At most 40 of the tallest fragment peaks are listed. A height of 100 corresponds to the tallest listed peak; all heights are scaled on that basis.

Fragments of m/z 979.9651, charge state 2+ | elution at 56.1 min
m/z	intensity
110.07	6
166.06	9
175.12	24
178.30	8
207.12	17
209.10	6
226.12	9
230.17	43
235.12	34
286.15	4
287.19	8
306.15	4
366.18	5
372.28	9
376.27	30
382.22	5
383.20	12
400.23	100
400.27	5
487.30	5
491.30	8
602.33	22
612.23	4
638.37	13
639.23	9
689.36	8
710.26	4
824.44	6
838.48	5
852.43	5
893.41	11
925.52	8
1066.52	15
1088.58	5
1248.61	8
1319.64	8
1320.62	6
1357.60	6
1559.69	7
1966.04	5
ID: [TMT6plex]-GISDSYVDGSSFDPQR
Chance of being right: 99%
Molecular formula: C81[13C]4H128N21[15N]O31 | Calculated monoisotopic mass: 1957.9220 Da | Error: -3.3 ppm | Share of listed intensity explained: 60% | Cleavages seen: 9 of 15 | Measured neutral mass: 1957.916 Da | Peptide ends: one end was not made by the enzyme
Peak annotations:
110.07	6	?
166.06	9	?
175.12	24	y1
178.30	8	?
207.12	17	?
209.10	6	?
226.12	9	internal PQ
230.17	43	intact tag
235.12	34	?
286.15	4	y2-NH3
287.19	8	b1
306.15	4	?
366.18	5	?
372.28	9	a2
376.27	30	?
382.22	5	y3-H2O
383.20	12	y3-NH3
400.23	100	y3
400.27	5	b2
487.30	5	b3
491.30	8	?
602.33	22	b4
612.23	4	?
638.37	13	?
639.23	9	?
689.36	8	b5
710.26	4	?
824.44	6	a6
838.48	5	?
852.43	5	b6
893.41	11	y8
925.52	8	?
1066.52	15	b8
1088.58	5	?
1248.61	8	?
1319.64	8	?
1320.62	6	?
1357.60	6	y12
1559.69	7	b13
1966.04	5	?

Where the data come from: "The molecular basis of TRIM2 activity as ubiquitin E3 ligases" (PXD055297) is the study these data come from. The study's record names Homo sapiens and Mus musculus. Experimental condition: method: TMT isobaric labelling, high pH reversed-phase fractionation, nanoLC-MS/MS DDA; fraction: fraction 7. Proteolysis: trypsin. Fragmentation | HCD.